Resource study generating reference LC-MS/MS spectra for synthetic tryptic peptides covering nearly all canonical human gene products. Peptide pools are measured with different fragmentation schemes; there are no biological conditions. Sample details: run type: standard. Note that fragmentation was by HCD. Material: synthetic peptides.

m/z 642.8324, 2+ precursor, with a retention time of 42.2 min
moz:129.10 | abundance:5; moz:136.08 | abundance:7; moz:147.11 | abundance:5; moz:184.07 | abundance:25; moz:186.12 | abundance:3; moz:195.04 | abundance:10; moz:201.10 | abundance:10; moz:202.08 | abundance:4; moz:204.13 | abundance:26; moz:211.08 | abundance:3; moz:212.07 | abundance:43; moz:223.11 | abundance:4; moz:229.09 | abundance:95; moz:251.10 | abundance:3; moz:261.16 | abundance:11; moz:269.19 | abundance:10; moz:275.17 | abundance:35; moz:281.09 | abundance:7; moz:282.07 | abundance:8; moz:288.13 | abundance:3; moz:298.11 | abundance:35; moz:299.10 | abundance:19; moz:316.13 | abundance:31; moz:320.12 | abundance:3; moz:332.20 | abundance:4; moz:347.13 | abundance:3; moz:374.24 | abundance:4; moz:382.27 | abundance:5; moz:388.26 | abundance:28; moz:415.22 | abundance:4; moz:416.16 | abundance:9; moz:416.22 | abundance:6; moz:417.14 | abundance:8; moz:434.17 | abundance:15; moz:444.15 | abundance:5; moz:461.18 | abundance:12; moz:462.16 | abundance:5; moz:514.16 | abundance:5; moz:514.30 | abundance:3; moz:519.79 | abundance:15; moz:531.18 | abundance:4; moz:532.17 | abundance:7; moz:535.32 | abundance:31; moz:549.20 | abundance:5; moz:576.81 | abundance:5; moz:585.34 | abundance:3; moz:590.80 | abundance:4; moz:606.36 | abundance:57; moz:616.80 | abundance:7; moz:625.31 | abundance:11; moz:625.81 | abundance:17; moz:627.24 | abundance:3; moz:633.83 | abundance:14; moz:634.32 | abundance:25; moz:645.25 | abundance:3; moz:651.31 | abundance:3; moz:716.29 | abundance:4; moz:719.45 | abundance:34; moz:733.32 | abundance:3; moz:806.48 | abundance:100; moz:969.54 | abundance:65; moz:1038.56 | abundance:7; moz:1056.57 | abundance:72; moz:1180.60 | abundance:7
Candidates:
#1 NNSYSLAFLAGK (prob. 99%)
Calculated monoisotopic mass: 1283.6510 Da; Error: -0.6 ppm; Share of listed intensity explained: 82%
Fragment assignments: y1 at 147.11, y2 at 204.13, y3 at 275.17, y4 at 388.26, y5 at 535.32, y6 at 606.36, y7 at 719.45, y8 at 806.48, y9 at 969.54, y10 at 1056.57, b2 at 229.09, b3 at 316.13, y1-H2O at 129.10, y2-H2O at 186.12, y10-H2O at 1038.56, y10-H2O(2+) at 519.79, y11-H2O(2+) at 576.81, b2-H2O at 211.08, b2-NH3 at 212.07, b3-H2O at 298.11, b3-NH3 at 299.10, b4-H2O at 461.18, b4-NH3 at 462.16, b5-NH3 at 549.20, b7-NH3 at 733.32, a2 at 201.10, a3 at 288.13, p-H2O(2+) at 633.83, p-NH3(2+) at 634.32, int(NS-H2O) at 184.07, int(NS) at 202.08, int(SY-CO) at 223.11, int(SY) at 251.10, int(LAF) at 332.20, immonium Y at 136.08